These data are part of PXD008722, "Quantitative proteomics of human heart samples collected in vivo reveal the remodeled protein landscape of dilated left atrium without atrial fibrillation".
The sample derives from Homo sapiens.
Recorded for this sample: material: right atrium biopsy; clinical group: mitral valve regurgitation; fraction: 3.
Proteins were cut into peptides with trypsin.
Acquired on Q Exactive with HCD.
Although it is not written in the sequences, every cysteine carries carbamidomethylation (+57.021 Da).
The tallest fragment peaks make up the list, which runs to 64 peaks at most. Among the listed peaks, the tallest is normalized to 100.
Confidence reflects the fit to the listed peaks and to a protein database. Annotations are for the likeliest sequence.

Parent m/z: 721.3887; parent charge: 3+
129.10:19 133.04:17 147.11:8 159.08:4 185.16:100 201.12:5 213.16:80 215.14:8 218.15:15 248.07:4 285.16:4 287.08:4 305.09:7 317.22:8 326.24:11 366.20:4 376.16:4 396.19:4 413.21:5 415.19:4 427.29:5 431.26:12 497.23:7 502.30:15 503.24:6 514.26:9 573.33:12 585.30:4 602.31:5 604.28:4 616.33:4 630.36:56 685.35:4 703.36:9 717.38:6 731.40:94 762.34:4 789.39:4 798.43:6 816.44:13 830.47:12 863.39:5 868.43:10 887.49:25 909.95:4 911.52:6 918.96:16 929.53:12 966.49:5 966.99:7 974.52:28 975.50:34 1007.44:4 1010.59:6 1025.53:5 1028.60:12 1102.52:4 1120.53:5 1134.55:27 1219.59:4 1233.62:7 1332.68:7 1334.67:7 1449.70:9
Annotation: [(147.11, "y1 +K"), (218.15, "y2 +A"), (317.22, "y3 +V"), (431.26, "y4 +N"), (502.30, "y5 +A"), (573.33, "y6 +A"), (630.36, "y7 +G"), (731.40, "y8 +T"), (366.20, "y8^2"), (830.47, "y9 +V"), (887.49, "y10 +G"), (974.52, "y11 +S"), (1134.55, "y12 +C"), (1233.62, "y13 +V"), (1334.67, "y14 +T"), (1449.70, "y15 +D"), (789.39, "y16^2 +K"), (868.43, "y18^2 +GT"), (918.96, "y19^2 +T"), (975.50, "y20^2 +L"), (213.16, "b2 +IV"), (326.24, "b3 +L"), (427.29, "b4 +T"), (929.53, "b9"), (1028.60, "b10 +V"), (1332.68, "b13 +CSG"), (129.10, "y1-18"), (201.12, "y2-17"), (909.95, "y19-18^2"), (966.49, "y20-18^2"), (966.99, "y20-17^2"), (911.52, "b9-18"), (1010.59, "b10-18"), (185.16, "a2"), (159.08, "int TG"), (215.14, "int LT"), (248.07, "int CS"), (285.16, "int ANV"), (287.08, "int CSG-18"), (305.09, "int CSG"), (133.04, "Imm-C(cam)")]
Best hit: IVLTGTKDTVCSGVTGAANVAK
Certainty: 99%
Mods: only the fixed ones
Bond coverage: 19 of 21
From protein: Perilipin-4 (PLIN4, Q96Q06)
Location: 460-481
Organism: Homo sapiens
Measured neutral mass: 2161.144 Da
Order not fixed by the main ion series: I1-V2, G5-T6